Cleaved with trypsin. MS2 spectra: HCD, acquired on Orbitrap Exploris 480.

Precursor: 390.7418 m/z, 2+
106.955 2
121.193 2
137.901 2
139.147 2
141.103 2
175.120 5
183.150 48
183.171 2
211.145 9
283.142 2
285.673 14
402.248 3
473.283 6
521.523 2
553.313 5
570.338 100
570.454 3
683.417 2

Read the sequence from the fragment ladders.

Charge 2+ and m/z 390.7418 put the neutral mass of the precursor at 779.469 Da.

y ladder as read from the C-terminus, with water plus a proton (19.018) as the base:
y1 175.120: +156.102 = R
y3 402.248: +227.128 = a mass that would fit A + R, or L/I + N, or Q + V
y4 473.283: +71.035 = A
y5 570.338: +97.055 = P
y6 683.417: +113.079 = L/I
End of the y ladder to MH+: 97.06 = P

Sequence with mass gaps: PLPA(227.128 Da)R. Each L may be isoleucine.

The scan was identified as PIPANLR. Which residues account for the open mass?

227.128: NL, 227.127 by calculation
Peptide mass: 779.465 Da (calculated).

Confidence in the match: 0.99
Peak labels: y1 = 175.120 | y3 = 402.248 | y4 = 473.283 | y5 = 570.338 | y5^2 = 285.673 | y6 = 683.417 | b2 = 211.145 | y5-17 = 553.313 | a2 = 183.150 | int(PAN) = 283.142